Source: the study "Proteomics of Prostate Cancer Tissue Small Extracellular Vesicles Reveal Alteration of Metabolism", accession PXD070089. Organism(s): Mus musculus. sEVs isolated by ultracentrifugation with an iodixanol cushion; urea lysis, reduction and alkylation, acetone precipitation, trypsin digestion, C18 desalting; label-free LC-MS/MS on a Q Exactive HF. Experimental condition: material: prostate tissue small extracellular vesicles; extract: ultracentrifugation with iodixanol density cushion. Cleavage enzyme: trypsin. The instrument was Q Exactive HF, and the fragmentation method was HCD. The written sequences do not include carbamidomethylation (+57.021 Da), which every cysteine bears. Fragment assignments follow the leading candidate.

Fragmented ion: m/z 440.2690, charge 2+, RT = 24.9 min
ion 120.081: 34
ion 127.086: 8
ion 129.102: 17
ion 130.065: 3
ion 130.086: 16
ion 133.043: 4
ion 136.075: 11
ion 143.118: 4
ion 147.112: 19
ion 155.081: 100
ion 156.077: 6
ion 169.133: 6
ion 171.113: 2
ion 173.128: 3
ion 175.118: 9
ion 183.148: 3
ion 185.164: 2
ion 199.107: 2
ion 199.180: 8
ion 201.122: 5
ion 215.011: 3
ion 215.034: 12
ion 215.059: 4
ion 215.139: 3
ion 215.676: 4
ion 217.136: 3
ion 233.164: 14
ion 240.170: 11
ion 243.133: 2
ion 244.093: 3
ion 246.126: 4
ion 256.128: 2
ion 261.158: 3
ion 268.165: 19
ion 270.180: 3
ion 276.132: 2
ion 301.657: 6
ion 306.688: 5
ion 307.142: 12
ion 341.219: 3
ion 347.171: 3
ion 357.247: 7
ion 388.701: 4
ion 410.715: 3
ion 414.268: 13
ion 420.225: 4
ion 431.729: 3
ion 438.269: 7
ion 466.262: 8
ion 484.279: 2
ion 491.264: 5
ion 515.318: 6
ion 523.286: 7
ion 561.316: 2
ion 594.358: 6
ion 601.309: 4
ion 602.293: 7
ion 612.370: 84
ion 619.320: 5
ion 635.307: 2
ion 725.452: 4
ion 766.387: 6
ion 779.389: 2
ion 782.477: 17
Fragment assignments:
147.112: y1 +K
357.247: y3 +PI
414.268: y4 +G
515.318: y5 +T
612.370: y6 +P
306.688: y6(2+)
725.452: y7 +I
782.477: y8 +G
155.081: b2 +PG
268.165: b3 +I
466.262: b5 +PT
523.286: b6 +G
129.102: y1-H2O
130.086: y1-NH3
594.358: y6-H2O
127.086: a2
240.170: a3
438.269: a5
143.118: internal GI-CO
171.113: internal GI
199.107: internal PT
256.128: internal PTG
Top candidate: PGIPTGPIK
Probability: 0.99
Formula: C41H70N10O11; Theoretical neutral mass: 878.5226 Da; Precursor mass error: +1.0 ppm; Cleavages seen: 7 of 8; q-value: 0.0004; Protein's organism: Mus musculus; Measured neutral mass: 878.523 Da